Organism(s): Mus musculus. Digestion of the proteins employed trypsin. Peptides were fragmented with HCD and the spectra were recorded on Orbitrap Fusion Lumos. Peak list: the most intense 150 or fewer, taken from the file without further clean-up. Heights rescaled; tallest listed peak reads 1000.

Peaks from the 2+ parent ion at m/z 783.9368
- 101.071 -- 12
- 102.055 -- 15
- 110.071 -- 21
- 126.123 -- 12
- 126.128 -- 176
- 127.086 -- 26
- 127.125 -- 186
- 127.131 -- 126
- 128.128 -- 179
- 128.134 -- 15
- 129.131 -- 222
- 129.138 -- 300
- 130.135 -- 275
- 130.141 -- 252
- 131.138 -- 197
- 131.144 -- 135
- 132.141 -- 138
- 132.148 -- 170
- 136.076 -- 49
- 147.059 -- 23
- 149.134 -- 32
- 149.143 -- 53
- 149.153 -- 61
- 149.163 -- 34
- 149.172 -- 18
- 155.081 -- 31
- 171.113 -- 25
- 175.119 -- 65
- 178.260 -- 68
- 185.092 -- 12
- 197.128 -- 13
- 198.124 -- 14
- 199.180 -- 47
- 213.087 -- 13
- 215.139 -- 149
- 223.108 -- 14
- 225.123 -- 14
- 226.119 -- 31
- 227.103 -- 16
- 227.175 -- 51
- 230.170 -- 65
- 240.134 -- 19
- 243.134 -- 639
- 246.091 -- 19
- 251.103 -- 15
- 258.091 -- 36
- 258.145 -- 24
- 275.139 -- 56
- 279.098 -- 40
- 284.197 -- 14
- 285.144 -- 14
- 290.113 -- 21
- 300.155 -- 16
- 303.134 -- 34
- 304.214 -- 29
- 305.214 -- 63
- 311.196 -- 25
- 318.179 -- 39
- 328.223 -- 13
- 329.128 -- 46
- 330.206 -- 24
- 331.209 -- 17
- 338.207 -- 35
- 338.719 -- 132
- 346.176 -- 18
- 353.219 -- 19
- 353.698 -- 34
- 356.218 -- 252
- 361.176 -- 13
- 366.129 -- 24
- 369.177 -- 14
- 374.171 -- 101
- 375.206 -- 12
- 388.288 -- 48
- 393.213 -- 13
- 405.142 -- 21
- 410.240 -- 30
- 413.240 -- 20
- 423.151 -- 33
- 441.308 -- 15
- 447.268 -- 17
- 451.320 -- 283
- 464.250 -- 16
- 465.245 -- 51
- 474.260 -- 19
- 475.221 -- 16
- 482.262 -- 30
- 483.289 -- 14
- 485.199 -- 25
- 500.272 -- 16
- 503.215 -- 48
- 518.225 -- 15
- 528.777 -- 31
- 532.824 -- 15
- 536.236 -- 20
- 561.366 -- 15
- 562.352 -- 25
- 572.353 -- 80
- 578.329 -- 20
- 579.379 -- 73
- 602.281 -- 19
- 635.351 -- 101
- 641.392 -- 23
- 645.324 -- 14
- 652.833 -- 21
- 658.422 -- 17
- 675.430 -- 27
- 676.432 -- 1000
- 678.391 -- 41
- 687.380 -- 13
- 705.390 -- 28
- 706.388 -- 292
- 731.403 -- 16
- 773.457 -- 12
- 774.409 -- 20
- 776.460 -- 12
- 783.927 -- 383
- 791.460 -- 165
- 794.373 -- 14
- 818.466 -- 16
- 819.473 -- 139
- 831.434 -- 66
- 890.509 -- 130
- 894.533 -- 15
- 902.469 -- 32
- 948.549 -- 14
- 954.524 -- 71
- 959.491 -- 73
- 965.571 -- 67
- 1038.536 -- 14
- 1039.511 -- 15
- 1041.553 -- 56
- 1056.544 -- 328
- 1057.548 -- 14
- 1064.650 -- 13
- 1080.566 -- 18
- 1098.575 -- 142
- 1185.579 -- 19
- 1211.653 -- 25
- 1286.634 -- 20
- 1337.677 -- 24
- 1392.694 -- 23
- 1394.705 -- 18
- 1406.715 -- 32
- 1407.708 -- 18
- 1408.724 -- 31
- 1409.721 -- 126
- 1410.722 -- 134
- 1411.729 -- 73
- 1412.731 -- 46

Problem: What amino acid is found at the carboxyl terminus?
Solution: K = lysine.

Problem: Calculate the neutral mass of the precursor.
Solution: From (m/z − 1.00728) × 2 we get 1565.859 Da.

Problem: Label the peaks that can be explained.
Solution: 101.071: immonium Q, 102.055: immonium E, 126.123: reporter ion, 126.128: reporter ion, 127.125: reporter ion, 127.131: reporter ion, 128.128: reporter ion, 128.134: reporter ion, 129.131: reporter ion, 129.138: reporter ion, 130.135: reporter ion, 130.141: reporter ion, 131.138: reporter ion, 131.144: reporter ion, 132.141: reporter ion, 132.148: reporter ion, 136.076: immonium Y, 171.113: int. LG, 185.092: int. DP-CO, 198.124: int. PQ-CO, 199.180: int. LL-CO, 213.087: int. DP, 215.139: a2, 223.108: int. SY-CO, 225.123: b2-H2O, 226.119: int. PQ, 227.175: int. LL, 240.134: int. LGS-H2O, 243.134: b2, 251.103: int. SY, 258.145: int. LGS, 279.098: int. YD, 284.197: int. LLG, 305.214: intact tag, 328.223: a3, 338.207: b3-H2O, 356.218: b3, 366.129: int. SYD, 413.240: int. ELLG, 423.151: int. GSYD, 451.320: y1, 561.366: y2-H2O, 562.352: y2-NH3, 579.379: y2, 658.422: y3-H2O, 676.432: y3, 791.460: y4, 954.524: y5, 1041.553: y6, 1080.566: y7-H2O, 1098.575: y7, 1211.653: y8

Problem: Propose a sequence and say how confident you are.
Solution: IELLGSYDPQK(tmtpro) (confidence 99%)

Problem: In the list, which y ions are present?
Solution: y1, y2, y3, y4, y5, y6, y7 and y8.

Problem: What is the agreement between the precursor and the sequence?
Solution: The calculated value is m/z 783.9386, and the resulting error is -2.2 ppm.

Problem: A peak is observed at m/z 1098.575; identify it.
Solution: The signal at m/z 1098.575 corresponds to y7, namely the last 7 residues (GSYDPQK), charge 1+.